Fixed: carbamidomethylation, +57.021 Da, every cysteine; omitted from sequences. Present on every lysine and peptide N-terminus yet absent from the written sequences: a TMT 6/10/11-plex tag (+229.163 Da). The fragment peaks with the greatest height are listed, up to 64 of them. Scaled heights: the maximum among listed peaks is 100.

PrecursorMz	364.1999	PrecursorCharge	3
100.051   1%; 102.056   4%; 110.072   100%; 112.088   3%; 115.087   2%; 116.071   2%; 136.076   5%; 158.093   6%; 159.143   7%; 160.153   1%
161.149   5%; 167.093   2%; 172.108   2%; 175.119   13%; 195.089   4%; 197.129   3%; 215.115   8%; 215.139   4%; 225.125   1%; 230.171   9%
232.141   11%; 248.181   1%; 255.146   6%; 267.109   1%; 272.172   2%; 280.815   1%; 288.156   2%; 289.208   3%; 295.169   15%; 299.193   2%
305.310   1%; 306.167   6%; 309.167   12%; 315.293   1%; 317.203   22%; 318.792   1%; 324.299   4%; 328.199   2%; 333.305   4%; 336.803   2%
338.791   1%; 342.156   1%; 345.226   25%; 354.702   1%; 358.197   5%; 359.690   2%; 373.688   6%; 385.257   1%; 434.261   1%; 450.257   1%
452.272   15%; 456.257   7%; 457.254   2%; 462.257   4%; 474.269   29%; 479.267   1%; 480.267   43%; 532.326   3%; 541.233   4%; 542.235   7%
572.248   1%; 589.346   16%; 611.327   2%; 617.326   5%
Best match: SYHEIGR
Conf.: confident, 99%
Other candidates: none in contention
Mods: only the fixed ones
Monoisotopic mass: 1089.5770 Da
Backbone bonds with an ion: 6 of 6
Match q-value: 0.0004
Protein match: Electrogenic sodium bicarbonate cotransporter 1 (Slc4a4, O88343)
Position in protein: 336-342
Species: Mus musculus
Measured neutral mass: 1089.578 Da
Order taken from the database: none
Peaks accounted for:
m/z 102.056: E immonium
m/z 110.072: H immonium
m/z 112.088: R-NH3 immonium
m/z 136.076: Y immonium
m/z 158.093: y1-NH3
m/z 175.119: y1
m/z 215.115: y2-NH3
m/z 230.171: intact tag
m/z 232.141: y2
m/z 267.109: internal HE
m/z 289.208: a1
m/z 306.167: y5²⁺
m/z 309.167: b3²⁺
m/z 317.203: b1
m/z 328.199: y3-NH3
m/z 345.226: y3
m/z 358.197: p-H2O³⁺
m/z 373.688: b4²⁺
m/z 452.272: a2
m/z 456.257: y4-H2O
m/z 462.257: b2-H2O
m/z 474.269: y4
m/z 480.267: b2
m/z 611.327: y5
m/z 617.326: b3

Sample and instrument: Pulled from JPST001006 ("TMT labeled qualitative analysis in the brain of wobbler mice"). Species of origin: Mus musculus. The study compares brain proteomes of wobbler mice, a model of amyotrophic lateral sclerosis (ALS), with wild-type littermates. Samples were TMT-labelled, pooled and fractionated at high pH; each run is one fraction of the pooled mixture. Recorded for this sample: material: brain; tmt mix: wobbler and wild type; fraction: 5. Enzyme: trypsin. Note that the instrument was Q Exactive.